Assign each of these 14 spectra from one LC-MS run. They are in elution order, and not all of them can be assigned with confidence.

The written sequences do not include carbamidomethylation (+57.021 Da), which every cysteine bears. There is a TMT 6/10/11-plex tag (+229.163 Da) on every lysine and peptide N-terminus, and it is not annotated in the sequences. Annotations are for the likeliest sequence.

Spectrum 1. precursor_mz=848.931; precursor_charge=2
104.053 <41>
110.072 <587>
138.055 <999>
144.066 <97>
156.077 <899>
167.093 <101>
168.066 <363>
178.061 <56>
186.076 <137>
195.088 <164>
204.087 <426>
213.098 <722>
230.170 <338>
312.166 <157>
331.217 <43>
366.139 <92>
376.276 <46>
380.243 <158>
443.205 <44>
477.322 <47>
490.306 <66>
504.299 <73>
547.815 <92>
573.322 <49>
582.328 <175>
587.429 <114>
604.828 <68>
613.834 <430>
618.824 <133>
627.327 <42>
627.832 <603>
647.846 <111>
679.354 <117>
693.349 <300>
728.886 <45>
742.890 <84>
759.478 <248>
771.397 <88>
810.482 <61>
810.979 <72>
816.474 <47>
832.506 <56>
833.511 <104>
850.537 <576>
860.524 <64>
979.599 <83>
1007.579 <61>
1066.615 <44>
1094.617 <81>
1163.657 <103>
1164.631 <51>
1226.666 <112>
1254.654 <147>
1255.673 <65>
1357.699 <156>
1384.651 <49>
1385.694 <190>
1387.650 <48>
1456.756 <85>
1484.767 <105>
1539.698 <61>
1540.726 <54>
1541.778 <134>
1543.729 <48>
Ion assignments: 156.077 -> y1, 213.098 -> y2, 312.166 -> y3, 443.205 -> y4, 587.429 -> b1, 759.478 -> b3, 860.524 -> b4, 504.299 -> b5++, 1094.617 -> b6, 547.815 -> b6++, 1254.654 -> b7, 627.832 -> b7++, 1385.694 -> b8, 693.349 -> b8++, 1484.767 -> b9, 742.890 -> b9++, 1541.778 -> b10, 771.397 -> b10++, 195.088 -> y2-H2O, 618.824 -> b7-H2O++, 1226.666 -> a7, 1357.699 -> a8, 104.053 -> immonium M, 110.072 -> immonium H, 230.170 -> whole tag
Matches:
  KGDTFSCMVGH, probability 99%

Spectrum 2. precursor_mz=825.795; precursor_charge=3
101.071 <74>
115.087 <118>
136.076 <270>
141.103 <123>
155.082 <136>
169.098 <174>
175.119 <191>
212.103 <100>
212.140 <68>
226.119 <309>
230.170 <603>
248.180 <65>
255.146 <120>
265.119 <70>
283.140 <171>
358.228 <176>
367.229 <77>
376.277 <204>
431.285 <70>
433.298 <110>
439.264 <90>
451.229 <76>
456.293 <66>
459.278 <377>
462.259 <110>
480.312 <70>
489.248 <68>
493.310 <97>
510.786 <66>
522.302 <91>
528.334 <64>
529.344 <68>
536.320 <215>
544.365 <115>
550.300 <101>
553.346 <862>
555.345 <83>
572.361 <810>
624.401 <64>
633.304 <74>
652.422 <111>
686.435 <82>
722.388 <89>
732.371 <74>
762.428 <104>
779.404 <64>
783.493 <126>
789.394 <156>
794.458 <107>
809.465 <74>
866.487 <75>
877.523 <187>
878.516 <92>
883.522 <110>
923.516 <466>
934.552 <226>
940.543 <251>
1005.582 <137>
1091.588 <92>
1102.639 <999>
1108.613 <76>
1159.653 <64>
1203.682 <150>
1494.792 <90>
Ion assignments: 175.119 -> y1, 456.293 -> y4, 553.346 -> y5, 652.422 -> y6, 877.523 -> y8, 439.264 -> y8++, 934.552 -> y9, 1005.582 -> y10, 1102.639 -> y11, 1203.682 -> y12, 358.228 -> b1, 459.278 -> b2, 572.361 -> b3, 536.320 -> y5-NH3, 431.285 -> a2, 544.365 -> a3, 141.103 -> int PA-CO, 155.082 -> int GP, 169.098 -> int PA, 212.103 -> int GGP, 226.119 -> int PQ, 265.119 -> int YT, 283.140 -> int GPQ, 451.229 -> int PAGPQ, 550.300 -> int PAGPQV, 101.071 -> immonium Q, 136.076 -> immonium Y, 230.170 -> whole tag
Matches:
  QTLPRGGPAYTPAGPQVPPLAR as its M+2 isotope, probability 60%
  Q[+0.9840]TLPRGGPAYTPAGPQVPPLAR as its M+1 isotope, probability 30%
The extra dalton could be deamidation or an isotope peak.

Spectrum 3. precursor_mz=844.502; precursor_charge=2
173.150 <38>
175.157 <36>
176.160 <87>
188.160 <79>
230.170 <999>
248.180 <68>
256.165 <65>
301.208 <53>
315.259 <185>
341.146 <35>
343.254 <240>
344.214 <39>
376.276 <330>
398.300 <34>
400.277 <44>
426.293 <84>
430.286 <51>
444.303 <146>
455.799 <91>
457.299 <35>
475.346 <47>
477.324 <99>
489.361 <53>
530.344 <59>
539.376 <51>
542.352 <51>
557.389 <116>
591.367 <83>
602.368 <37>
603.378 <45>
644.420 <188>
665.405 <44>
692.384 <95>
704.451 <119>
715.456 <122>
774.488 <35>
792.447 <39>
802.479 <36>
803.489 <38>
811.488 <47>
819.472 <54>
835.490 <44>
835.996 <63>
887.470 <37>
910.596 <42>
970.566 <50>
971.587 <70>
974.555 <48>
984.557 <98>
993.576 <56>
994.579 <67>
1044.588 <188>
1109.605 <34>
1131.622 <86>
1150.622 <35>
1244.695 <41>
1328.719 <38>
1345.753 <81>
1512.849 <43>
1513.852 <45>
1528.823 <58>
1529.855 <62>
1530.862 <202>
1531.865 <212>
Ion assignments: 376.276 -> y1, 477.324 -> y2, 591.367 -> y3, 704.451 -> y4, 819.472 -> y5, 1044.588 -> y7, 1131.622 -> y8, 1244.695 -> y9, 1345.753 -> y10, 343.254 -> b1, 444.303 -> b2, 557.389 -> b3, 644.420 -> b4, 984.557 -> b7, 1328.719 -> y10-NH3, 426.293 -> b2-H2O, 539.376 -> b3-H2O, 315.259 -> a1, 835.996 -> prec-NH3++, 341.146 -> int PQD, 230.170 -> whole tag
Matches:
  ITLSPQDINTK, probability 99%

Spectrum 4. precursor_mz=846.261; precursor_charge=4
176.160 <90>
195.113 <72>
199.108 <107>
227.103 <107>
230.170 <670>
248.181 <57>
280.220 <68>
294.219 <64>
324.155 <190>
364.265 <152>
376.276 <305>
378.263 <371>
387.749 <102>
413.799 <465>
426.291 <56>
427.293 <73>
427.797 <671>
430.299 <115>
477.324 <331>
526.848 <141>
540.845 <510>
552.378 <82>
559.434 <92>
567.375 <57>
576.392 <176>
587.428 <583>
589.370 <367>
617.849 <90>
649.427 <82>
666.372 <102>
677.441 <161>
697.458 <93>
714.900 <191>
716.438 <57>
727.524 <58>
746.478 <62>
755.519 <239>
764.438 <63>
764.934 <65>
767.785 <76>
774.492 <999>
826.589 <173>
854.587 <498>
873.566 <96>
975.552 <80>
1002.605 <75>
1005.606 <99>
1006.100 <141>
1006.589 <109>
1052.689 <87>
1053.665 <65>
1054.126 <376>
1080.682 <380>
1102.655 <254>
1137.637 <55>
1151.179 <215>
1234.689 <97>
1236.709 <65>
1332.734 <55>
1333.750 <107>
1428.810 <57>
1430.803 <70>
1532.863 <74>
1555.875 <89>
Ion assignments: 376.276 -> y1, 477.324 -> y2, 576.392 -> y3, 677.441 -> y4, 774.492 -> y5, 387.749 -> y5++, 873.566 -> y6, 1002.605 -> y7, 1555.875 -> y12, 1005.606 -> y14++, 1054.126 -> y15++, 1102.655 -> y16++, 1151.179 -> y17++, 767.785 -> y17+++, 587.428 -> b1, 294.219 -> b1++, 755.519 -> b3, 378.263 -> b3++, 854.587 -> b4, 427.797 -> b4++, 1080.682 -> b6, 540.845 -> b6++, 589.370 -> b7++, 559.434 -> a1, 727.524 -> a3, 826.589 -> a4, 1052.689 -> a6, 195.113 -> int PP, 199.108 -> int PT, 227.103 -> int PE, 324.155 -> int PEP, 649.427 -> int PPPK, 746.478 -> int PPPPK, 230.170 -> whole tag, 1006.100 -> y14++ isotope
Matches:
  KPAVPEPPPPKPVEEVEVPTVTK as its M+1 isotope, probability 99%

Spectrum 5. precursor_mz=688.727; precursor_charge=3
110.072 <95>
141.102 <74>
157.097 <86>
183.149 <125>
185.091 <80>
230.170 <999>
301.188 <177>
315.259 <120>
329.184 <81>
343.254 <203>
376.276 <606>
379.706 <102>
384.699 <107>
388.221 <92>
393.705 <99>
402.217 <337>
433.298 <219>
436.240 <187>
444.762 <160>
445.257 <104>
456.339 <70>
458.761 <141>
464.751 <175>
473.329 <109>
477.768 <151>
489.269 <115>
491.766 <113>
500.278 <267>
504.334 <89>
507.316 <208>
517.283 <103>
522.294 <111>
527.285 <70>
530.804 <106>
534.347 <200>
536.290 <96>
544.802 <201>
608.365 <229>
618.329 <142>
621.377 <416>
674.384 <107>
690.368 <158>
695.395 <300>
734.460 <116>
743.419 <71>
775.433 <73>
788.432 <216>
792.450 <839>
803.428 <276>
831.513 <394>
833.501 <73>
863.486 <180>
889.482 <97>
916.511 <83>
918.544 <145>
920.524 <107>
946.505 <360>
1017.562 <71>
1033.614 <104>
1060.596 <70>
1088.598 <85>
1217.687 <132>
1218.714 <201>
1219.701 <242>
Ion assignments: nothing assigned
Matches: not identified

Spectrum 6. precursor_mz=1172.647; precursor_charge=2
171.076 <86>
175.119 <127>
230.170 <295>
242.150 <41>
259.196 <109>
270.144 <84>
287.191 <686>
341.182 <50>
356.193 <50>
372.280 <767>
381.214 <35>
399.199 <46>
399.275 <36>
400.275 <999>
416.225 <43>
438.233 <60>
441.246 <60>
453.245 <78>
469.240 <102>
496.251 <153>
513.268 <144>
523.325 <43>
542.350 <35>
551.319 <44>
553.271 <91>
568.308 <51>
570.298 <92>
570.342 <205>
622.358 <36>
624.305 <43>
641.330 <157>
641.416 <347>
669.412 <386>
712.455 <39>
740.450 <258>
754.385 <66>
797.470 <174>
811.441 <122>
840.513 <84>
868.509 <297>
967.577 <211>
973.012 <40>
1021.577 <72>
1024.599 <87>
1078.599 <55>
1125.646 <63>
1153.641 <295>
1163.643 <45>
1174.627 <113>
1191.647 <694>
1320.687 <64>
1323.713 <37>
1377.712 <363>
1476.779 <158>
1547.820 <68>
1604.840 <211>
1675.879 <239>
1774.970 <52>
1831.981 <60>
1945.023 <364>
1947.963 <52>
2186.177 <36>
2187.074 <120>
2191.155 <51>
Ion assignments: 175.119 -> y1, 416.225 -> y4, 570.298 -> y6, 641.330 -> y7, 811.441 -> y9, 1021.577 -> y11, 1078.599 -> y12, 1191.647 -> y13, 1320.687 -> y14, 1377.712 -> y15, 1476.779 -> y16, 1547.820 -> y17, 1604.840 -> y18, 1675.879 -> y19, 1945.023 -> y22, 973.012 -> y22++, 287.191 -> b1, 400.275 -> b2, 570.342 -> b4, 669.412 -> b5, 740.450 -> b6, 797.470 -> b7, 868.509 -> b8, 967.577 -> b9, 1024.599 -> b10, 1153.641 -> b11, 1323.713 -> b13, 399.199 -> y4-NH3, 496.251 -> y5-NH3, 553.271 -> y6-NH3, 624.305 -> y7-NH3, 1174.627 -> y13-NH3, 259.196 -> a1, 372.280 -> a2, 542.350 -> a4, 641.416 -> a5, 712.455 -> a6, 840.513 -> a8, 1125.646 -> a11, 1163.643 -> prec-H2O++, 171.076 -> int P[+15.9949]G, 242.150 -> int GIA, 270.144 -> int P[+15.9949]GV, 341.182 -> int P[+15.9949]GVA, 381.214 -> int P[+15.9949]GPL, 438.233 -> int P[+15.9949]GPLG, 469.240 -> int P[+15.9949]GVAGA, 551.319 -> int P[+15.9949]GPLGI, 230.170 -> whole tag
Matches:
  GLP[+15.9949]GVAGAVGEP[+15.9949]GPLGIAGPP[+15.9949]GAR, probability 75%
  anything else, probability 25%

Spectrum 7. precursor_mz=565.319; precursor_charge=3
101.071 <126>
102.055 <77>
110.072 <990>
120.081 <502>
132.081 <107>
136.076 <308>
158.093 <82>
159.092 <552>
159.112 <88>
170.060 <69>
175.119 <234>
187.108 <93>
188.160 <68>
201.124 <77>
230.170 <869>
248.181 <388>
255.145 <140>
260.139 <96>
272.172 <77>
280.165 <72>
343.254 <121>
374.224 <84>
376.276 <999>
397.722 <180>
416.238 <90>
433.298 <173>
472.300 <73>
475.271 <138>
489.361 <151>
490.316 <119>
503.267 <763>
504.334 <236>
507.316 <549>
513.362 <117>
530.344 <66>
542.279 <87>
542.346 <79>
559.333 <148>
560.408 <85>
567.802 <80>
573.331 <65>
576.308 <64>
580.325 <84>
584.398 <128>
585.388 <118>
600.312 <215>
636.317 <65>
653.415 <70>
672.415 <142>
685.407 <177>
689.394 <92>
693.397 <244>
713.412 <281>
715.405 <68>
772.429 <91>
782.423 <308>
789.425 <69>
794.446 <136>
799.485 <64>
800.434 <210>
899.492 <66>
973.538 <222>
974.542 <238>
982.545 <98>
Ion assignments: 376.276 -> y1, 507.316 -> y2, 693.397 -> y3, 794.446 -> y4, 397.722 -> y4++, 374.224 -> b2, 503.267 -> b3, 600.312 -> b4, 713.412 -> b5, 800.434 -> b6, 899.492 -> b7, 782.423 -> b6-H2O, 982.545 -> b8-H2O, 475.271 -> a3, 685.407 -> a5, 102.055 -> immonium E, 159.092 -> immonium W, 230.170 -> whole tag
Matches:
  GSEPISVTWMK as its M+1 isotope, probability 99%

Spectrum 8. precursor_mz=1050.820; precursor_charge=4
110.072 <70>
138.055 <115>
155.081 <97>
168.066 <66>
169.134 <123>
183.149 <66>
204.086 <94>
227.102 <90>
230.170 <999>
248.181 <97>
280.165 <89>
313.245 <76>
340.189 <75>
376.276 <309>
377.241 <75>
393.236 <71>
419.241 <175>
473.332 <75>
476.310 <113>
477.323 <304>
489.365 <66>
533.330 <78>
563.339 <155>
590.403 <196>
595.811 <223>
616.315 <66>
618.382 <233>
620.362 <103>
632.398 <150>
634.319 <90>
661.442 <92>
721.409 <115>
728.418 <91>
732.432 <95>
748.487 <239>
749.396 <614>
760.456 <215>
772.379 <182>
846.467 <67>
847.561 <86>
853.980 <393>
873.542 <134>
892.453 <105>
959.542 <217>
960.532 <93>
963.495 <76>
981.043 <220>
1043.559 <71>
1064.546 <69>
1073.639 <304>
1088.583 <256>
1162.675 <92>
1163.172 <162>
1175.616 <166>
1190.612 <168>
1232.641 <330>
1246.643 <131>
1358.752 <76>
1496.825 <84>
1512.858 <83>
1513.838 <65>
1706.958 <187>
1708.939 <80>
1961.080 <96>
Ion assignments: 376.276 -> y1, 477.323 -> y2, 590.403 -> y3, 661.442 -> y4, 748.487 -> y5, 847.561 -> y6, 1073.639 -> y8, 1358.752 -> y11, 728.418 -> y12++, 1512.858 -> y13, 1706.958 -> y15, 853.980 -> y15++, 1162.675 -> y18++, 393.236 -> b1, 563.339 -> b3, 620.362 -> b4, 749.396 -> b5, 846.467 -> b6, 959.542 -> b7, 1088.583 -> b8, 1175.616 -> b9, 1232.641 -> b10, 1246.643 -> b19++, 721.409 -> a5, 155.081 -> int GP, 227.102 -> int EP, 340.189 -> int EPL, 618.382 -> int PYK, 230.170 -> whole tag, 1163.172 -> y18++ isotope
Matches:
  YGIGEPLESGPVTACNPYKPPGPPSTPEVSAITK as its M+2 isotope, probability 98%

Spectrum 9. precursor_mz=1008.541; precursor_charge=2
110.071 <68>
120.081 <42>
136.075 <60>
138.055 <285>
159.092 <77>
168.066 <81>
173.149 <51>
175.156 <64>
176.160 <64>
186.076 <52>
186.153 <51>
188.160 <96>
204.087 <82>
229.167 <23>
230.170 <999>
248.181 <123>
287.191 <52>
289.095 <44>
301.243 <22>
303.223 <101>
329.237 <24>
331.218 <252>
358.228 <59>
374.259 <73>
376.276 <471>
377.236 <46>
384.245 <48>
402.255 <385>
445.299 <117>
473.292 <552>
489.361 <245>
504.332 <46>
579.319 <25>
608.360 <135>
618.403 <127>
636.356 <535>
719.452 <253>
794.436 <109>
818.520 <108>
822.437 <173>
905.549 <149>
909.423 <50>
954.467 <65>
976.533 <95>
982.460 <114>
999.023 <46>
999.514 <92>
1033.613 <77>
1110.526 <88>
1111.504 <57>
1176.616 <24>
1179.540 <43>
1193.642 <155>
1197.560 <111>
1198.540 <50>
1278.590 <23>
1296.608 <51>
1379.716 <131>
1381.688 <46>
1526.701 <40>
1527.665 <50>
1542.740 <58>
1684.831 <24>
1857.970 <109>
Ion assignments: 376.276 -> y1, 489.361 -> y2, 618.403 -> y3, 719.452 -> y4, 818.520 -> y5, 905.549 -> y6, 1033.613 -> y7, 1193.642 -> y8, 1379.716 -> y9, 331.218 -> b1, 402.255 -> b2, 473.292 -> b3, 636.356 -> b4, 822.437 -> b5, 982.460 -> b6, 1110.526 -> b7, 1197.560 -> b8, 1526.701 -> b11, 1176.616 -> y8-NH3, 384.245 -> b2-H2O, 1179.540 -> b8-H2O, 303.223 -> a1, 374.259 -> a2, 445.299 -> a3, 608.360 -> a4, 794.436 -> a5, 954.467 -> a6, 999.023 -> prec-H2O++, 999.514 -> prec-NH3++, 289.095 -> int CQ, 136.075 -> immonium Y, 159.092 -> immonium W, 230.170 -> whole tag
Matches:
  TAAYWCQSVTELK as its M+1 isotope, probability 99%

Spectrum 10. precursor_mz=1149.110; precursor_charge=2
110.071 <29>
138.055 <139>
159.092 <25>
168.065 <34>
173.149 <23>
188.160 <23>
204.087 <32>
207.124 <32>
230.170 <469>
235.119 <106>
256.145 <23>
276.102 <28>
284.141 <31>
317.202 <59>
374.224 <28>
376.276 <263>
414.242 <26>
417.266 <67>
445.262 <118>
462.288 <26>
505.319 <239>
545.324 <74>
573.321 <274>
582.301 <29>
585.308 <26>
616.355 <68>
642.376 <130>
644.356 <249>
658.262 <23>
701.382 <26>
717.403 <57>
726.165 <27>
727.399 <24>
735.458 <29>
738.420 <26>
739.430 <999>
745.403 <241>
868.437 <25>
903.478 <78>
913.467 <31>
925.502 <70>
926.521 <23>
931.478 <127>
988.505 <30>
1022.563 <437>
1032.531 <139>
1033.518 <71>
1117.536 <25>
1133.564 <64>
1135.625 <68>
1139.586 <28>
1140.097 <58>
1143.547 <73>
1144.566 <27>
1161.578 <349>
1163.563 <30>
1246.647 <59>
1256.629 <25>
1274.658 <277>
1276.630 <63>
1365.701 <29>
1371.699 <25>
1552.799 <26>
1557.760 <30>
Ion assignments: 376.276 -> y1, 505.319 -> y2, 642.376 -> y3, 739.430 -> y4, 925.502 -> y5, 1022.563 -> y6, 317.202 -> b1, 374.224 -> b2, 445.262 -> b3, 573.321 -> b4, 644.356 -> b5, 745.403 -> b6, 931.478 -> b7, 1032.531 -> b8, 1161.578 -> b9, 1274.658 -> b10, 1371.699 -> b11, 727.399 -> b6-H2O, 913.467 -> b7-H2O, 417.266 -> a3, 545.324 -> a4, 1140.097 -> prec-NH3++, 207.124 -> int PH-CO, 235.119 -> int PH, 256.145 -> int PW-CO, 284.141 -> int PW, 110.071 -> immonium H, 159.092 -> immonium W, 230.170 -> whole tag
Matches:
  SGAQATWTELPWPHEK as its M+1 isotope, probability 99%

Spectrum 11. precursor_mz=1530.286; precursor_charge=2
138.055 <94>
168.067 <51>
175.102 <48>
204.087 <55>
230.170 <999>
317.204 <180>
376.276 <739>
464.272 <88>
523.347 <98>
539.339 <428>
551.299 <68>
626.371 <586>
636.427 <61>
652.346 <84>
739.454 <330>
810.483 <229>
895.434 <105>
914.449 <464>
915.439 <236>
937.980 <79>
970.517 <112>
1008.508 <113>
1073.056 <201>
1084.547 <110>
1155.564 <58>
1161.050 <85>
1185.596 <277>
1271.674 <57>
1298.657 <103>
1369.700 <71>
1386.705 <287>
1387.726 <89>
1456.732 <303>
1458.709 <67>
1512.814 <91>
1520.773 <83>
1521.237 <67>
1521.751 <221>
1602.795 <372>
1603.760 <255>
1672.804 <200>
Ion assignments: 376.276 -> y1, 539.339 -> y2, 626.371 -> y3, 739.454 -> y4, 810.483 -> y5, 970.517 -> y6, 1084.547 -> y7, 1185.596 -> y8, 1456.732 -> y11, 1073.056 -> y15++, 317.204 -> b1, 464.272 -> b2, 551.299 -> b3, 652.346 -> b4, 914.449 -> b6, 1271.674 -> b7, 1386.705 -> b8, 1602.795 -> b10, 1369.700 -> b8-NH3, 1672.804 -> b11-NH3, 1520.773 -> prec-H2O++, 1521.237 -> prec-NH3++, 230.170 -> whole tag, 1521.751 -> prec-NH3++ isotope
Matches:
  SFSTFDKDTDSAITNCALSYK as its M+1 isotope, probability 99%

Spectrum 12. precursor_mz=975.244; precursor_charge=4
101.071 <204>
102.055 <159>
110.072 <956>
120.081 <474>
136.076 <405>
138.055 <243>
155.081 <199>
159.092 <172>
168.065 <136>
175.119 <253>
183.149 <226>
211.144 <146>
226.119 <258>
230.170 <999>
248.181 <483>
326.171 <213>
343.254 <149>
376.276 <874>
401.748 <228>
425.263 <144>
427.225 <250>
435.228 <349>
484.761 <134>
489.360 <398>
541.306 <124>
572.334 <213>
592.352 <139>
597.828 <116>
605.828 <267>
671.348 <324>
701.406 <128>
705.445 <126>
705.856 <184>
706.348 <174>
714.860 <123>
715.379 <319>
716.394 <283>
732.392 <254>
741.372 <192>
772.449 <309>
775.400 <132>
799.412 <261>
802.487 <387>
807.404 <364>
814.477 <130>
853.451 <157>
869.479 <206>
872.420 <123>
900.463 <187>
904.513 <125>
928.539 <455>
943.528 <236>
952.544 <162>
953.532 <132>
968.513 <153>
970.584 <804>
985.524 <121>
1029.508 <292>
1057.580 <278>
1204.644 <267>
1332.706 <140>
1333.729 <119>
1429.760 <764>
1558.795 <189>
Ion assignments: 175.119 -> y1, 425.263 -> y3, 572.334 -> y4, 772.449 -> y6, 928.539 -> y8, 1057.580 -> y9, 1204.644 -> y10, 1332.706 -> y12, 1429.760 -> y13, 715.379 -> y13++, 1558.795 -> y14, 799.412 -> y22+++, 732.392 -> b5, 435.228 -> b6++, 968.513 -> b7, 484.761 -> b7++, 541.306 -> b8++, 605.828 -> b9++, 671.348 -> b10++, 714.860 -> b11++, 807.404 -> b13++, 705.856 -> b11-H2O++, 706.348 -> b11-NH3++, 741.372 -> b12-H2O++, 155.081 -> int PG, 183.149 -> int PL-CO, 211.144 -> int PL, 226.119 -> int PGA, 326.171 -> int PLD, 102.055 -> immonium E, 110.072 -> immonium H, 120.081 -> immonium F, 230.170 -> whole tag
Matches:
  GM[+15.9949]NALHVLEMSANPLDNNGIEPGAFEGVTVFHIR as its M+3 isotope, probability 98%

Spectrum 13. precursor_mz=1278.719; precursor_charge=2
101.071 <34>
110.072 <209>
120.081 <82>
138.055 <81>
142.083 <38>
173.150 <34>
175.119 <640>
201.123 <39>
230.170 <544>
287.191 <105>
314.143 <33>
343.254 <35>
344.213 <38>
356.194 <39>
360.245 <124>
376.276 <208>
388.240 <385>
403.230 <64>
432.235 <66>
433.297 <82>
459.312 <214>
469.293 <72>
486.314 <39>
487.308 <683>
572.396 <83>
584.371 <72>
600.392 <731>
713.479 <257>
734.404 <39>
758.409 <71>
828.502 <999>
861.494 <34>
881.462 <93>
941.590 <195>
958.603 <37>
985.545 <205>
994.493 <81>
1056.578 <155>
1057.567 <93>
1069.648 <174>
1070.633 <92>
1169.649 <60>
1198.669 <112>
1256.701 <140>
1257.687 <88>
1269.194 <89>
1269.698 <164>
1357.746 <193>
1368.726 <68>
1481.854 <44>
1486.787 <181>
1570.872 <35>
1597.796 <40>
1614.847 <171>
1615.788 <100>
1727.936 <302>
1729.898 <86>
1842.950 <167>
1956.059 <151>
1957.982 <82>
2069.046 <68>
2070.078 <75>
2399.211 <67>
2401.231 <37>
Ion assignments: 175.119 -> y1, 403.230 -> y3, 758.409 -> y6, 985.545 -> y9, 1056.578 -> y10, 1169.649 -> y11, 1256.701 -> y12, 1357.746 -> y13, 1486.787 -> y14, 1614.847 -> y15, 1727.936 -> y16, 1842.950 -> y17, 1956.059 -> y18, 287.191 -> b1, 388.240 -> b2, 487.308 -> b3, 600.392 -> b4, 713.479 -> b5, 828.502 -> b6, 941.590 -> b7, 1069.648 -> b8, 1570.872 -> b13, 469.293 -> b3-H2O, 1481.854 -> b12-H2O, 360.245 -> a2, 459.312 -> a3, 572.396 -> a4, 1269.698 -> prec-NH3++, 201.123 -> int TV, 356.194 -> int NQL, 101.071 -> immonium Q, 230.170 -> whole tag
Matches:
  GTVLLDLQETSLAGVANQLLDR as its M+1 isotope, probability 99%

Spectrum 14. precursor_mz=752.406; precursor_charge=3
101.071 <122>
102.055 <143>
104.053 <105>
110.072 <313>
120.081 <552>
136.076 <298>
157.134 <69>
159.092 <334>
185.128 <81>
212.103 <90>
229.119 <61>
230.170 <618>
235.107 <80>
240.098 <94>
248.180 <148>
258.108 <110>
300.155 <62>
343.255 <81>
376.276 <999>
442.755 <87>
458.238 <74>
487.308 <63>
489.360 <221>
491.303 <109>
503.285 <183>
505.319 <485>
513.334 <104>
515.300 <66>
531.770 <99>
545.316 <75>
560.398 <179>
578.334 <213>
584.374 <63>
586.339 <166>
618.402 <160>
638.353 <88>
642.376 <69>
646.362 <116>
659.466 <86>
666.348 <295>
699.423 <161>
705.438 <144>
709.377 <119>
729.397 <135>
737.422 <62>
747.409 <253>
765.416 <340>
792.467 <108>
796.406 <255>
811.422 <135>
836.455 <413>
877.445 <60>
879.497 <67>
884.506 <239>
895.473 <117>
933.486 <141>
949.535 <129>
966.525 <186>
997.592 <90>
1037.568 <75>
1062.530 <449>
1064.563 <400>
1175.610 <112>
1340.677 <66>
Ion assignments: 376.276 -> y1, 491.303 -> y2, 578.334 -> y3, 709.377 -> y4, 796.406 -> y5, 895.473 -> y6, 545.316 -> b3, 646.362 -> b4, 747.409 -> b5, 933.486 -> b6, 1062.530 -> b7, 1175.610 -> b8, 729.397 -> b5-H2O, 102.055 -> immonium E, 104.053 -> immonium M, 159.092 -> immonium W, 230.170 -> whole tag
Matches:
  DSITTWEILAVSMSDK as its M+1 isotope, probability 99%

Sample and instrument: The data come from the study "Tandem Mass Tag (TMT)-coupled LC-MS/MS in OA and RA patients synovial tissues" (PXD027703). Biological source: Homo sapiens. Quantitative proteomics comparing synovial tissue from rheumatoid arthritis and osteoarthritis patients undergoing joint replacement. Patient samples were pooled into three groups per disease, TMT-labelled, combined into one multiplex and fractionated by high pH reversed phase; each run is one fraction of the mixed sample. The sample: run type: fraction series; material: synovial tissue; mixed groups: rheumatoid arthritis pools and osteoarthritis pools; extract: high pH reversed-phase peptide fraction. Enzyme: trypsin. Precursors were fragmented using HCD; instrument: Q Exactive.